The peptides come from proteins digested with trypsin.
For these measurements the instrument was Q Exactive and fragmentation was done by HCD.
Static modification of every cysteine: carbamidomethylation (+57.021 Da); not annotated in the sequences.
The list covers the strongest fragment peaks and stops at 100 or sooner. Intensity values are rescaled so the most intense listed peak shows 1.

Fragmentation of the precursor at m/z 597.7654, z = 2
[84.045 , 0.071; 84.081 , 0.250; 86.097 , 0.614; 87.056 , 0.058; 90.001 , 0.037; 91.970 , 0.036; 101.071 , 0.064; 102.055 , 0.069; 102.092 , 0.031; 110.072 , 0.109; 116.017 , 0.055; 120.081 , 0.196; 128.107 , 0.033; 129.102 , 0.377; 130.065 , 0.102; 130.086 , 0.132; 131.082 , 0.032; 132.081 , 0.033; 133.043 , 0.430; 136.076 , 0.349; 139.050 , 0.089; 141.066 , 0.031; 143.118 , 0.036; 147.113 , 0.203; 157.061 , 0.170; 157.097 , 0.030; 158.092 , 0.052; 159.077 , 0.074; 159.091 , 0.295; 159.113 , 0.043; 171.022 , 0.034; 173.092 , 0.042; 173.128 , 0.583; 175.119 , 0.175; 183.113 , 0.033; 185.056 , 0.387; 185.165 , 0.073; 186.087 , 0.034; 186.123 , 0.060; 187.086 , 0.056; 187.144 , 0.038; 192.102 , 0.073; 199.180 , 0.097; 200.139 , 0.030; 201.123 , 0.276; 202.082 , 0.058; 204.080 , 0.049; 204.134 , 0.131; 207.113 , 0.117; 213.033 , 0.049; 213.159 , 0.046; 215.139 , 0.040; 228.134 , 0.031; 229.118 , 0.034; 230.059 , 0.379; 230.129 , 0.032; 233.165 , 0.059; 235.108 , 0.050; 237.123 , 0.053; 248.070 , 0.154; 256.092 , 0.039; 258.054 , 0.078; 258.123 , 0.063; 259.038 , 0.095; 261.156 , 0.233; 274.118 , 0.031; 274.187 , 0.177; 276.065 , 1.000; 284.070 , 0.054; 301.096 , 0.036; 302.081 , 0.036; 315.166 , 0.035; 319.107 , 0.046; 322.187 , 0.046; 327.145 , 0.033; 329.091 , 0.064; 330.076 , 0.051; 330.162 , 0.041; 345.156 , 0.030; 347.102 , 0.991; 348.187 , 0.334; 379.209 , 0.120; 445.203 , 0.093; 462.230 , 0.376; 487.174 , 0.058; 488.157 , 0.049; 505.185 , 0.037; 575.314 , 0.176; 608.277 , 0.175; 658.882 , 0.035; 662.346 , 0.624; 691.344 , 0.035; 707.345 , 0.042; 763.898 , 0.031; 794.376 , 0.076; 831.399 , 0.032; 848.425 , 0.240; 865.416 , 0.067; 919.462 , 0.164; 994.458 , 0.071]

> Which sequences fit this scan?
CDAWSINSGGK 99%

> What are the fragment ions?
b2 (276.065), b3 (347.102), y7 (662.346), immonium L/I (86.097), SI-CO internal (173.128), a1 (133.043), y1-H2O (129.102), y5 (462.230), y4 (348.187), immonium W (159.091), SI internal (201.123), immonium K-NH3 (84.081), y8 (848.425), y3 (261.156), y1 (147.113), y6 (575.314), y9 (919.462), a2 (248.070), y1-NH3 (130.086), y2 (204.134), y5-NH3 (445.203), b2-H2O (258.054), b3-H2O (329.091), AW internal (258.123), y2-H2O (186.123), NS internal (202.082), immonium N (87.056), a3 (319.107), SIN internal (315.166), AWS-H2O internal (327.145), SI-H2O internal (183.113), y8-NH3 (831.399), AW-CO internal (230.129), IN internal (228.134), WS internal (274.118), AWS internal (345.156), IN-CO internal (200.139)

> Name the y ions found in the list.
y1, y2, y3, y4, y5, y6, y7, y8 and y9.

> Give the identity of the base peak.
The ion at m/z 276.065 is b2, corresponding to the first 2 residues (CD), charge 1+.